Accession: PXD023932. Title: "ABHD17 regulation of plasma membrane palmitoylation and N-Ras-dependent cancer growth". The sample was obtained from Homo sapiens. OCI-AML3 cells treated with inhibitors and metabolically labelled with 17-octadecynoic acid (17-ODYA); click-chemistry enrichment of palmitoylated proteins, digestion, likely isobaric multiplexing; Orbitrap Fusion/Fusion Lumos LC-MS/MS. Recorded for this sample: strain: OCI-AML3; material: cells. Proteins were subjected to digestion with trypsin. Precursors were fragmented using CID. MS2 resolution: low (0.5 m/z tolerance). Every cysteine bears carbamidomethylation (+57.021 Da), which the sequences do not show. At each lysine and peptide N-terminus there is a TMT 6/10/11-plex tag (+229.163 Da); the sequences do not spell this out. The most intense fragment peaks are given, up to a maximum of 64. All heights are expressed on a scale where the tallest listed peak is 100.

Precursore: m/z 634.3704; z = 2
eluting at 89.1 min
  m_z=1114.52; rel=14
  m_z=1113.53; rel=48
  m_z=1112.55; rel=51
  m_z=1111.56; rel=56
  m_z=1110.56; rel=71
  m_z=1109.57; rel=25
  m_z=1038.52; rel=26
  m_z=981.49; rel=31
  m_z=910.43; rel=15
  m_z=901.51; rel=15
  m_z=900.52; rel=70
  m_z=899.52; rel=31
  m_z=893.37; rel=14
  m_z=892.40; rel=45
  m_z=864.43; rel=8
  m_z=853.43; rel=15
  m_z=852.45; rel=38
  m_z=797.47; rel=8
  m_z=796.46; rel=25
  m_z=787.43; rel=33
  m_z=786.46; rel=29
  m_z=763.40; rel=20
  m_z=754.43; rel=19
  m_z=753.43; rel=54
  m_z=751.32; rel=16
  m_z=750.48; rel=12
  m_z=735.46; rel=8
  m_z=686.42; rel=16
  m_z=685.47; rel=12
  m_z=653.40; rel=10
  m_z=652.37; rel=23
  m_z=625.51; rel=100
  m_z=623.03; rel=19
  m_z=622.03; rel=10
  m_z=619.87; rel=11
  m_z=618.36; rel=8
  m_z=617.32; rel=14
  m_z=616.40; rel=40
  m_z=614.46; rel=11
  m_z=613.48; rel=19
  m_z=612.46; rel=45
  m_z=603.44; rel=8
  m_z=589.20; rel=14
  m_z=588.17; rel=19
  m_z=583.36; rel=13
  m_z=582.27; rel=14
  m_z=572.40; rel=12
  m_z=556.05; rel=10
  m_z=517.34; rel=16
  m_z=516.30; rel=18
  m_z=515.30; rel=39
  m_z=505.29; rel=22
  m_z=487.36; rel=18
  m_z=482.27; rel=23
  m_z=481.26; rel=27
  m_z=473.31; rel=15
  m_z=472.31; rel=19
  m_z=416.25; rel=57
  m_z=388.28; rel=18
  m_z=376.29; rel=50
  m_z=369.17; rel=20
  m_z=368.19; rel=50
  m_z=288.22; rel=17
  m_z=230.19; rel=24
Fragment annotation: 625.51 -> precursor-H2O(2+), 416.25 -> b(2), 753.43 -> y(4), 376.29 -> y(1), 892.40 -> b(6), 616.40 -> b(4), 515.30 -> b(3), 852.45 -> y(5), 981.49 -> y(6), 652.37 -> y(3), 505.29 -> y(2), 763.40 -> b(5), 754.43 -> y(4) 13C, 388.28 -> a(2), 487.36 -> a(3) or y(2)-H2O, 516.30 -> b(3) 13C, 853.43 -> y(5) 13C, 617.32 -> b(4) 13C, 893.37 -> b(6) 13C, 653.40 -> y(3) 13C, 735.46 -> y(4)-H2O or a(5), 864.43 -> a(6)
Likeliest peptide: GEVTFEK, firm
Modified residues: only the fixed ones | Formula: C52[13C]8H96N10[15N]2O17 | Mass error: +2.9 ppm | Matched intensity: 40% | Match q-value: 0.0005 | Source protein: Beta-adrenergic receptor kinase 1 (GRK2, P25098) | Position in protein: 51-57 | Species: Homo sapiens | Precursor neutral mass: 1266.726 Da